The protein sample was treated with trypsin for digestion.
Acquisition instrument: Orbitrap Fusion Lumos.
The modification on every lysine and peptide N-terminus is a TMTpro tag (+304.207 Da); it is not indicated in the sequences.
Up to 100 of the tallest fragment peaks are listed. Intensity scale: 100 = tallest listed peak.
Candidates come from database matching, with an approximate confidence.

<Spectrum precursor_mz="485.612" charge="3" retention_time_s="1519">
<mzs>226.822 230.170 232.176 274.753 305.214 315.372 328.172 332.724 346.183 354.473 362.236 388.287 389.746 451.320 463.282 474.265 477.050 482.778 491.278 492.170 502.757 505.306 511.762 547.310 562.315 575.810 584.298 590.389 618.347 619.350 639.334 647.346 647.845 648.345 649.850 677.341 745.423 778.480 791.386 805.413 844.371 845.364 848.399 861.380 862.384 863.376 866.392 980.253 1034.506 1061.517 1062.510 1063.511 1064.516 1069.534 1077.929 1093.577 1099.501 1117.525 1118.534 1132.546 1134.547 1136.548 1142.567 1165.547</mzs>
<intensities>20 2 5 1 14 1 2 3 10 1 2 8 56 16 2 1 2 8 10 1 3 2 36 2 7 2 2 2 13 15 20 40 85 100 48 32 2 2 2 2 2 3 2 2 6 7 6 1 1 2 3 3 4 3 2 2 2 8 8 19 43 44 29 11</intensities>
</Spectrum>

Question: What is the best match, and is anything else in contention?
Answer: {"GEADNGRK": "99%"}

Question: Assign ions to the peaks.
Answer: 451.32: y1 | 332.72: y3^2 | 778.48: y4 | 389.75: y4^2 | 482.78: y6^2 | 362.24: b1 | 491.28: b2 | 562.32: b3 | 677.34: b4 | 791.39: b5 | 848.40: b6 | 502.76: b7^2 | 590.39: y2-NH3 | 474.27: y6-NH3^2 | 463.28: a2 | 305.21: whole tag